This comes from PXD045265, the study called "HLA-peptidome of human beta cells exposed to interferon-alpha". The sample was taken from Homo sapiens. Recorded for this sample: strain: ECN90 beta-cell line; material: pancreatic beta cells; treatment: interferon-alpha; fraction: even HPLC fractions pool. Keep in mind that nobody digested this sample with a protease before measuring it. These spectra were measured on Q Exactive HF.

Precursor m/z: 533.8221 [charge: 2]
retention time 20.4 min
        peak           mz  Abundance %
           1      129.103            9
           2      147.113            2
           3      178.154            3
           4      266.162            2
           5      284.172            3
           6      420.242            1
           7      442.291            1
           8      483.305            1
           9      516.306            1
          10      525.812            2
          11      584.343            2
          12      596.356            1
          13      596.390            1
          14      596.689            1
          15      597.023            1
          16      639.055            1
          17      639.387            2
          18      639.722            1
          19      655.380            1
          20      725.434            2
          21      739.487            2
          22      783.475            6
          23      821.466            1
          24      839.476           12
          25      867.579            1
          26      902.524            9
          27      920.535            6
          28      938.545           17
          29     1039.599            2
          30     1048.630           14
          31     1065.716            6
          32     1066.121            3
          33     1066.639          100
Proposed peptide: KVNEIAKHK
Match confidence: very high
Calculated mass: 1065.6295 Da
Precursor mass error: +0.2 ppm
Intensity explained: 80%
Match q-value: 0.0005
Protein match: Dynactin subunit 2 (DCTN2, Q13561)
Organism: Homo sapiens
Observed mass: 1065.630 Da
Order not shown by the fragments: none
Annotation: 129.103 y1-H2O | 147.113 y1 | 266.162 y2-H2O | 284.172 y2 | 420.242 y7^2 | 483.305 y4 | 584.343 b5 | 596.390 y5 | 655.380 b6 | 725.434 y6 | 783.475 b7 | 821.466 y7-H2O | 839.476 y7 | 902.524 b8-H2O | 920.535 b8 | 938.545 y8 | 1066.639 p